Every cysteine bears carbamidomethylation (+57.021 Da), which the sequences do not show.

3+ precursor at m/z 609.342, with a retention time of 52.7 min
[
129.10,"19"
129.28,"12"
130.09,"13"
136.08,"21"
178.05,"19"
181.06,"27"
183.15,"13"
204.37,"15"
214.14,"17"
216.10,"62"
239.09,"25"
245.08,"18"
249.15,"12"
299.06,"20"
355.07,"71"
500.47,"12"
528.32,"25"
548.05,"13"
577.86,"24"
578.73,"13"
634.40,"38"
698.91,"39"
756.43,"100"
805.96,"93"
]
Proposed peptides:
1) SQVDEIVLVGGSTRIPR (confidence 90%)
PTMs: none
Molecular formula: C78H136N24O26
Bond coverage: 6 of 16
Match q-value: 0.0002
Organism: Aspergillus brasiliensis
Order not fixed by the main ion series: S1-Q2, L8-R17
Assigned peaks:
- y14^2+, 756.43
- y15^2+, 805.96
- b2, 216.10
- y13^2+, 698.91
- y12^2+, 634.40
- y10^2+, 528.32
- y11^2+, 577.86
- internal-DE, 245.08

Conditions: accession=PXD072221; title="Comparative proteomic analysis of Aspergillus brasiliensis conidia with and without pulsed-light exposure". Organism(s): Aspergillus brasiliensis CBS 101740. The sample: strain: CBS 101740; material: conidia; treatment: untreated control; dose: 0 J/cm2. The peptides result from digestion with trypsin. The instrument used was Q Exactive HF.